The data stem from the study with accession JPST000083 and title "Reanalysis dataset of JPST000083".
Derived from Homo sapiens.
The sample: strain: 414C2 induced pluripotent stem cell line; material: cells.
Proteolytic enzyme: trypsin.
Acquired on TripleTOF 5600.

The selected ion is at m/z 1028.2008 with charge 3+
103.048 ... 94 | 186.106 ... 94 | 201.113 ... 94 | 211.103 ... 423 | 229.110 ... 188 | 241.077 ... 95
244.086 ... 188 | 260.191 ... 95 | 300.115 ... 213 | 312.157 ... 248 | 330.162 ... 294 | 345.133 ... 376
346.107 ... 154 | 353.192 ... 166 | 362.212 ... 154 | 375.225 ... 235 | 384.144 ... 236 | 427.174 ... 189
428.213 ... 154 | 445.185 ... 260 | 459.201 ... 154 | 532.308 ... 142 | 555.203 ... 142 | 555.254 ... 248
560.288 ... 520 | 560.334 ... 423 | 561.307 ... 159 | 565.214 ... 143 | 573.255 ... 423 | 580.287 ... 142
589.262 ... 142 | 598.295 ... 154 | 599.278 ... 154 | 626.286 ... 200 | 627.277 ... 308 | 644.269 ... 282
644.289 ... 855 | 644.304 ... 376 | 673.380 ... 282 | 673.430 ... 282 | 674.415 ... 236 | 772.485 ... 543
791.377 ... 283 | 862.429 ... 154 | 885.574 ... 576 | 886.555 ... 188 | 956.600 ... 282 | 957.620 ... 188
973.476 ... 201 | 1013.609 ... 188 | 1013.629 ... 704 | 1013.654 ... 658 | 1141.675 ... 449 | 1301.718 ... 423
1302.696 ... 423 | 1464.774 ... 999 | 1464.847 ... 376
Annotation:
- y_7, 772.485
- y_8, 885.574
- y_9, 956.600
- y_10, 1013.609
- y_11, 1141.675
- y_12, 1301.718
- y_13, 1464.774
- b_3, 330.162
- b_4, 445.185
- b_5, 573.255
- b_6, 644.289
- b_7, 791.377
- b_3-H2O, 312.157
- b_4-H2O, 427.174
- b_5-H2O, 555.254
- b_6-H2O, 626.286
- b_6-NH3, 627.277
- b_9-H2O, 973.476
Proposed peptides: {"(ac)-SVTDQAFVTLATNDIYC(cam)QGALVLGQSLR": "probable"}
Matched intensity: 43%
Cleavages seen: 12 of 27
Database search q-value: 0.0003
Protein: Isoform Beta of Glycogenin-2 (GYG2, O15488-2)
Observed mass: 3081.581 Da
Residues the ladder does not order: S1-T3, V8-I15, V22-R28